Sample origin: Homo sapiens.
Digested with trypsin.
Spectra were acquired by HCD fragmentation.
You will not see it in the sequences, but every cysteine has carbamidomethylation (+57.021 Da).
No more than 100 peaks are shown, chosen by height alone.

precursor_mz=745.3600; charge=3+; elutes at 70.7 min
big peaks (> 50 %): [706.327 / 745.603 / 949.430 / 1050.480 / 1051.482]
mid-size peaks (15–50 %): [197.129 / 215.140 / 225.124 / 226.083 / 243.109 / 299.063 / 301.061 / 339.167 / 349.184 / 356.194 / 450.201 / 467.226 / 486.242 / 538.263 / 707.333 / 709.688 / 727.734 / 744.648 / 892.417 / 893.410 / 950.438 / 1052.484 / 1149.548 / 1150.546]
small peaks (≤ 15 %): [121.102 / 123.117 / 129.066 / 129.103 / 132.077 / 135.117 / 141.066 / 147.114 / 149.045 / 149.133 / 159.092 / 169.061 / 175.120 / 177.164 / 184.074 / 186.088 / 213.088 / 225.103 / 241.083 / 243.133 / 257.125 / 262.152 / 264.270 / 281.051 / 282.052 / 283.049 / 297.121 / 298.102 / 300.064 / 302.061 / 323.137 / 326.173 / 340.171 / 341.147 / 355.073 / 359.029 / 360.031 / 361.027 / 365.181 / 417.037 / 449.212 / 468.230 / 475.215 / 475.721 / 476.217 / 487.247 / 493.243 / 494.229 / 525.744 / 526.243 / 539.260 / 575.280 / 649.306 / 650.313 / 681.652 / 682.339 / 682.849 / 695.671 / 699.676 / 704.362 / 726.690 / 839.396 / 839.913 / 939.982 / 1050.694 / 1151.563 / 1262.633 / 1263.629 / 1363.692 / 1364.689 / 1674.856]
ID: ELNQAGQETLVTGWGYHSSR picked at isotope +1 (good)
Modified residues: none; Monoisotopic mass: 2232.0560 Da; Bonds covered: 14 of 19; Source protein: Vitamin K-dependent protein C (PROC, P04070); Protein's organism: Homo sapiens; Stretches of unproven order: E1-L2, N3-A5, G6-E8
Peak assignments: 129.066: internal-AG | 159.092: immonium W | 175.120: y1 | 186.088: internal-GQ | 215.140: a2 | 225.124: b2-H2O | 243.109: internal-NQ | 243.133: b2 | 257.125: internal-QAG | 262.152: y2 | 339.167: b3-H2O | 340.171: b3-H2O iso1 | 349.184: y3 | 356.194: internal-LNQ | 467.226: b4-H2O | 468.230: y4-H2O | 475.215: y8++ | 475.721: y8++ iso1 | 486.242: y4 | 487.247: y4 iso1 | 525.744: y9++ | 526.243: y9++ iso1 | 538.263: b5-H2O | 575.280: y10++ | 649.306: y5 | 650.313: y5 iso1 | 682.339: y12++ | 706.327: y6 | 707.333: y6 iso1 | 839.396: y15++ | 892.417: y7 | 949.430: y8 | 950.438: y8 iso1 | 1050.480: y9 | 1051.482: y9 iso1 | 1052.484: y9 iso2 | 1149.548: y10 | 1150.546: y10 iso1 | 1262.633: y11 | 1263.629: y11 iso1 | 1363.692: y12 | 1364.689: y12 iso1